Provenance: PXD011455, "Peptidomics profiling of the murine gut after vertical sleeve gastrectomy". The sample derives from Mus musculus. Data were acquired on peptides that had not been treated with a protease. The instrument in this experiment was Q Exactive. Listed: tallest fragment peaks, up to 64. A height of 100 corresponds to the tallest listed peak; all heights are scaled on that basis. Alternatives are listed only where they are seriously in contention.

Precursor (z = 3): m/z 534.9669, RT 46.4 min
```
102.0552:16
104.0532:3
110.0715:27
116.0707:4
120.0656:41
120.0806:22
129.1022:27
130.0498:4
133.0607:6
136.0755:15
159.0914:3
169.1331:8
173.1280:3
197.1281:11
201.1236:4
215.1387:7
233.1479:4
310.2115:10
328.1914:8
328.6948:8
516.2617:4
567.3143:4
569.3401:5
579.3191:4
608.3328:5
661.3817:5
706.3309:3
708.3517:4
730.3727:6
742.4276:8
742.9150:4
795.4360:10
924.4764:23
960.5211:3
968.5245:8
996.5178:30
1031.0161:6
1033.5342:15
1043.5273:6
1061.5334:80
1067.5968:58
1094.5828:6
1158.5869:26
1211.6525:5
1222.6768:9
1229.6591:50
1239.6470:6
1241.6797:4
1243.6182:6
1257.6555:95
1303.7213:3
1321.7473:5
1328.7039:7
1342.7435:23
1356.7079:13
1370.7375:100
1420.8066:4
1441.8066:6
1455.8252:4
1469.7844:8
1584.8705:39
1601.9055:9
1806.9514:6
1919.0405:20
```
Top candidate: ELRVAPEEHPVLLT (confidence 0.99)
Mods: none
Elemental formula: C72H119N19O22
Precursor mass error: +0.7 ppm
Bond coverage: 8 of 13
Measured neutral mass: 1601.879 Da
Order not fixed by the main ion series: E1-A5, P6-E7
Annotated peaks:
1370.7375  b12
1257.6555  b11
1061.5334  b9
1229.6591  a11
120.0656  y1
110.0715  imm(H)
1158.5869  b10
924.4764  b8
1342.7435  y12-H2O
102.0552  a1
1033.5342  a9
197.1281  int(PV)
795.4360  b7
310.2115  int(PVL)
169.1331  int(PV-CO)
215.1387  a2
1239.6470  b11-H2O
1043.5273  b9-H2O
569.3401  b5
233.1479  y2
1455.8252  y13-H2O